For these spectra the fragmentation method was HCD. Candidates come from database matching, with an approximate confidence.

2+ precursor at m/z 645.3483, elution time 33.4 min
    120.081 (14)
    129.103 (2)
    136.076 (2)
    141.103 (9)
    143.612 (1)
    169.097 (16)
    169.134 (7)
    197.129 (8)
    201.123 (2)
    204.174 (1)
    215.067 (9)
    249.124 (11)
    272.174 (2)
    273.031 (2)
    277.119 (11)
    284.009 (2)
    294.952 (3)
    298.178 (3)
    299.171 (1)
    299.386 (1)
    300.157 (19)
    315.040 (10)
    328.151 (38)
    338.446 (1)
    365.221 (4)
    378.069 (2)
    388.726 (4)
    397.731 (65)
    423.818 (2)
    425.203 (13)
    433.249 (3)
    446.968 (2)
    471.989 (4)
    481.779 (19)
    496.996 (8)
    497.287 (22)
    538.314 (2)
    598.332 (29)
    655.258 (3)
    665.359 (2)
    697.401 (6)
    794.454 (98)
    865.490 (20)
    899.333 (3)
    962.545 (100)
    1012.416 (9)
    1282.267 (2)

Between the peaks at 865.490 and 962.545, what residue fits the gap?
Between the peaks lies a gap of 97.055, matching proline (P), for which the residue mass is 97.053.

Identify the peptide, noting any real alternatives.
1. [Acetyl]-GDLPAPVTPQPR	99%

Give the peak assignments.
* 141.103 = internal PA-CO
* 169.097 = internal PA
* 169.134 = internal PV-CO
* 197.129 = internal PV
* 201.123 = internal VT
* 215.067 = b2
* 272.174 = y2
* 298.178 = internal PVT
* 300.157 = a3
* 328.151 = b3
* 365.221 = internal PAPV
* 388.726 = y7-H2O++
* 397.731 = y7++
* 425.203 = b4
* 433.249 = y8++
* 481.779 = y9++
* 497.287 = y4
* 538.314 = y10++
* 598.332 = y5
* 697.401 = y6
* 794.454 = y7
* 865.490 = y8
* 962.545 = y9